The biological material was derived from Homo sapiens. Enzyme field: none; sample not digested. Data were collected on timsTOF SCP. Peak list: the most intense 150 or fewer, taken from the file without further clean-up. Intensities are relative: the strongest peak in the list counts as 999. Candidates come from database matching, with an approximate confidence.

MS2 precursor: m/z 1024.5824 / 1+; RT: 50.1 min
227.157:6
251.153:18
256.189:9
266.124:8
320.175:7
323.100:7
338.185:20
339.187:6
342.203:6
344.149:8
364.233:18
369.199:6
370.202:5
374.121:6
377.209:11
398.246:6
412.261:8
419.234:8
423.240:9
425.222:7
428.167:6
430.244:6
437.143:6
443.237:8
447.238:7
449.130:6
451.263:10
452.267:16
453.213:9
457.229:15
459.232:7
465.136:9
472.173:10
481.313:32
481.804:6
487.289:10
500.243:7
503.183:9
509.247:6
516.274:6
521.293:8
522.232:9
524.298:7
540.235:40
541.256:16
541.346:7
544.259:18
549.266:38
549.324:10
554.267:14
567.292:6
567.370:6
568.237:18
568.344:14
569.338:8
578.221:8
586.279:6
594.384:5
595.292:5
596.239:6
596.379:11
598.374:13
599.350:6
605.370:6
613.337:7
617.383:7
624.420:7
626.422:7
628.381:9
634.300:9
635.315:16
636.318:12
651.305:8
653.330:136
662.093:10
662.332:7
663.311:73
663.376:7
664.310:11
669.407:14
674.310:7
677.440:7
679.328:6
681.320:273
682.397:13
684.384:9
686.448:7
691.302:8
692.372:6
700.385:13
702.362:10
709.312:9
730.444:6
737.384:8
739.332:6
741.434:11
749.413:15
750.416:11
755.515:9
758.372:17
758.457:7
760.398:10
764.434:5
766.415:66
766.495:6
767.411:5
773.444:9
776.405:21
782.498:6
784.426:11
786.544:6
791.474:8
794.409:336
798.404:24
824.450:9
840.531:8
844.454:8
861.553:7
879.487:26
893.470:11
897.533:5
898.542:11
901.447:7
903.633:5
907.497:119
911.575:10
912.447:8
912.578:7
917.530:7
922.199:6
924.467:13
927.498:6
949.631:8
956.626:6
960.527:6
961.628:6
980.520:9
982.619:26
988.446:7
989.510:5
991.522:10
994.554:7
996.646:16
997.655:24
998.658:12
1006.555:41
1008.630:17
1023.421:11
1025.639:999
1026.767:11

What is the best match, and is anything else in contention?
ILDDSHLLV [very high]

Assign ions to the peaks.
internal HL at 251.153, internal SHL-H2O at 320.175, internal SHL at 338.185, internal SHL isotope at 339.187, b3 at 342.203, internal LDD at 344.149, internal HLL at 364.233, internal SHLL at 451.263, internal DSHL at 453.213, b4 at 457.229, y4 at 481.313, a5 at 516.274, b5 at 544.259, y5 at 568.344, y5 isotope at 569.338, a6 at 653.330, b6-H2O at 663.311, b6-H2O isotope at 664.310, b6 at 681.320, a7 at 766.415, a7 isotope at 767.411, b7-H2O at 776.405, b7 at 794.409, y7 at 798.404, a8 at 879.487, y8-H2O at 893.470, b8 at 907.497, prec-H2O at 1006.555

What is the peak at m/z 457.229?
The signal at m/z 457.229 is annotated b4: the first 4 residues (ILDD), charge 1+.

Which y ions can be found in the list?
y4, y5 and y7.